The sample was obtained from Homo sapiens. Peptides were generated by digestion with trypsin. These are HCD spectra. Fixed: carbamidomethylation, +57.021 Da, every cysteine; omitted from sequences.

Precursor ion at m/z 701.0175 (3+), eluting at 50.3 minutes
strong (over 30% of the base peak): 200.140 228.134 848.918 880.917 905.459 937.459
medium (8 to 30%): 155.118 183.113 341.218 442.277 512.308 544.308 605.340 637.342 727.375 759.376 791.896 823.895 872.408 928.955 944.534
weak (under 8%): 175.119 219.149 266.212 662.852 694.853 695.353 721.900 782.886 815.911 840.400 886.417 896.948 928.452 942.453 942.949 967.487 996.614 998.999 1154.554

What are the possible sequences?
NIINEEDADTM(ox)RLQPIGR, very high, 99%

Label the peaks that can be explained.
ion	m/z
a2	200.140
y16-CH4SO++	905.459
y16++	937.459
b2	228.134
y15-CH4SO++	848.918
y15++	880.917
y9++	544.308
y9-CH4SO++	512.308
y11-CH4SO++	605.340
y14++	823.895
b3	341.218
y14-CH4SO++	791.896
y13++	759.376
y11++	637.342
y13-CH4SO++	727.375
y4	442.277
y16-H2O++ isotope	928.955
y15-NH3++	872.408
y12++ isotope	695.353
y12-CH4SO++	662.852
y12++	694.853
y16-H2O++	928.452
y1	175.119

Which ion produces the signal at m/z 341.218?
It is b3 at m/z 341.218: the first 3 residues (NII), charge 1+.